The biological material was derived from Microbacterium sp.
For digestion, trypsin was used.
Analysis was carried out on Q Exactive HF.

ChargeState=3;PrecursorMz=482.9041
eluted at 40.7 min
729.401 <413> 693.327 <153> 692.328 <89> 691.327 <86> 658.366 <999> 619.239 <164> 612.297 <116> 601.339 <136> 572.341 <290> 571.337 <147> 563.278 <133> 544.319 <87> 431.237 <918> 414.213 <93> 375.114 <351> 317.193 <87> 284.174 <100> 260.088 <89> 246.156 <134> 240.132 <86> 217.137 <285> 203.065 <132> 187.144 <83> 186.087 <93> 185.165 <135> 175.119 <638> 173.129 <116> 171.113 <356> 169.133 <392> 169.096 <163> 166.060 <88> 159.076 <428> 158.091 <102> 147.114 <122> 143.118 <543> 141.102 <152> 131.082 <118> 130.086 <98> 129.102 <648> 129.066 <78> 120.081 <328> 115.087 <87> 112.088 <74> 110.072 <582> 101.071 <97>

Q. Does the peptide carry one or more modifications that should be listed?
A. No.

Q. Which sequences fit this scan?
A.
1. LMSDGDVAGGINAAR (99%)

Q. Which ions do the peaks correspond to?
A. immonium R-NH3 = 112.088, y1-NH3 = 158.091, y1 = 175.119, int. AGG = 186.087, a2 = 217.137, y2 = 246.156, int. SDG = 260.088, y3 = 317.193, int. SDGD = 375.114, y4-NH3 = 414.213, y4 = 431.237, y5 = 544.319, y6 = 601.339, b6 = 619.239, y7 = 658.366, y8 = 729.401

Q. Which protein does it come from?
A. Fructose-1,6-bisphosphatase (MTE01_21440, A0A4Y3QML8, Microbacterium testaceum), residues 196 to 210; number of other genes with the same peptide: 3.